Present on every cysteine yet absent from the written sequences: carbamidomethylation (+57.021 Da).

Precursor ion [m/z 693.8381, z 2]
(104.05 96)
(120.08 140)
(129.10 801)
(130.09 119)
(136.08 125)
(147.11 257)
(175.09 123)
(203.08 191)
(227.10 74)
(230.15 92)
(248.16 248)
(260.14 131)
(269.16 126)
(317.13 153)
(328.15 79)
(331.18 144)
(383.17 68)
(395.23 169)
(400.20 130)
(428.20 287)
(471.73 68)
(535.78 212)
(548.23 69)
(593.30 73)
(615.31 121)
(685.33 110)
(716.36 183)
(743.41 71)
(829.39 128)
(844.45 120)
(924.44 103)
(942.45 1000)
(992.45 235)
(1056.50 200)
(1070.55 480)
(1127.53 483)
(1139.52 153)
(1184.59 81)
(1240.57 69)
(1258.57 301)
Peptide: MANPETGYFTKK [leaning, 80%]; or MANPETGYFKTK [doubtful, 10%]
The peaks leave doubt about the order of one residue pair.
Observed mass: 1385.662 Da
Fragment ions (first sequence):
104.05  immonium M
120.08  immonium F
129.10  y1-H2O
130.09  y1-NH3
136.08  immonium Y
147.11  y1
175.09  a2
203.08  b2
317.13  b3
328.15  internal PET
535.78  y9++
548.23  internal PETGY
685.33  parent-NH3++
743.41  y6
844.45  y7
1070.55  y9
1184.59  y10
1240.57  b11

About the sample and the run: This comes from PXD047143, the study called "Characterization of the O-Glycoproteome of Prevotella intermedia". The sample originates from Prevotella intermedia ATCC 25611 = DSM 20706. Experimental condition: strain: ATCC 25611. Digestion was done with trypsin. Tandem mass spectra were obtained on Orbitrap Fusion Lumos.